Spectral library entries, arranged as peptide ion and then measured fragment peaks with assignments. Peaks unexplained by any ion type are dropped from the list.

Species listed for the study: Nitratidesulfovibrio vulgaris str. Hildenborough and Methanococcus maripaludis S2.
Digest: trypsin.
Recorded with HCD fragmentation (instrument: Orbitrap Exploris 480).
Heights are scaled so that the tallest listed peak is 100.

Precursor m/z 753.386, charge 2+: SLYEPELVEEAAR
(136.0762 29) "imm Y"
(173.1292 19) "a2"
(175.1198 4) "y1"
(199.1084 2) "internal EP-CO"
(201.1242 16) "b2"
(227.1036 5) "internal EP"
(265.1194 6) "internal YE-CO"
(293.1143 14) "internal YE"
(317.1942 2) "y3"
(340.1876 4) "internal PEL"
(346.1816 1) "b3-H2O"
(364.1883 14) "b3"
(385.2179 1) "y7-H2O++"
(439.2561 2) "internal PELV"
(446.2379 4) "y4"
(465.2350 3) "a4"
(493.2309 4) "b4"
(507.2695 25) "y9++"
(575.2789 11) "y5"
(674.3497 10) "y6"
(744.3770 1) "prec-H2O++"
(787.4363 11) "y7"
(916.4799 6) "y8"
(996.5092 1) "y9-NH3"
(1013.5313 100) "y9"
(1124.5619 4) "y10-H2O"
(1142.5747 15) "y10"
(1305.6414 11) "y11"
Estimated probability: 99%

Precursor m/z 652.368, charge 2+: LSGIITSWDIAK
(129.1025 91) "y1-H2O"
(130.0865 10) "y1-NH3"
(147.1131 22) "y1"
(173.1288 25) "a2"
(183.1140 10) "b2-H2O"
(200.1399 40) "y2-H2O"
(201.1235 28) "b2"
(240.1347 41) "b3-H2O"
(258.1453 37) "b3"
(343.2349 46) "a4"
(371.2320 26) "b4"
(446.2675 17) "y4"
(490.1954 11) "internal TSWD"
(632.3395 13) "y5"
(643.8598 14) "prec-NH3++"
(719.3705 26) "y6"
(820.4218 82) "y7"
(933.5089 100) "y8"
(1103.6183 32) "y10"
(1190.6437 26) "y11"
Estimated probability: 99%

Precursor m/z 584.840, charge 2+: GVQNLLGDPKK
(101.0714 20) "imm Q"
(129.1027 100) "a2"
(130.0870 6) "y1-NH3"
(147.1133 13) "y1"
(157.0977 14) "b2"
(200.1400 10) "internal VQ-CO"
(213.0883 4) "internal DP"
(226.1565 20) "internal PK"
(228.1360 6) "internal VQ"
(243.1097 9) "internal QN"
(275.2078 4) "y2"
(285.1580 11) "b3"
(372.2622 58) "y3"
(399.2023 6) "b4"
(484.2900 4) "a5"
(495.2573 5) "b5-NH3"
(497.7904 13) "y9-H2O++"
(498.2842 19) "y9-NH3++"
(506.7959 7) "y9++"
(512.2852 11) "b5"
(544.3112 29) "y5"
(657.3958 38) "y6"
(770.4821 17) "y7"
(867.4990 7) "y8-NH3"
(884.5248 34) "y8"
(995.5554 12) "y9-NH3"
(1012.5806 18) "y9"
Estimated probability: 99%

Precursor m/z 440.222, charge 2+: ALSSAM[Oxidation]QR
(104.0534 4) "imm M"
(157.1338 83) "a2"
(175.1193 18) "y1"
(185.1288 25) "b2"
(244.1658 16) "a3"
(303.1777 4) "y2"
(348.1592 4) "y6++"
(386.2173 7) "y3-CH4SO"
(450.2140 8) "y3"
(457.2520 8) "y4-CH4SO"
(521.2513 15) "y4"
(544.2839 11) "y5-CH4SO"
(608.2844 22) "y5"
(631.3173 68) "y6-CH4SO"
(677.3027 4) "y6-H2O"
(695.3145 100) "y6"
Estimated probability: 99%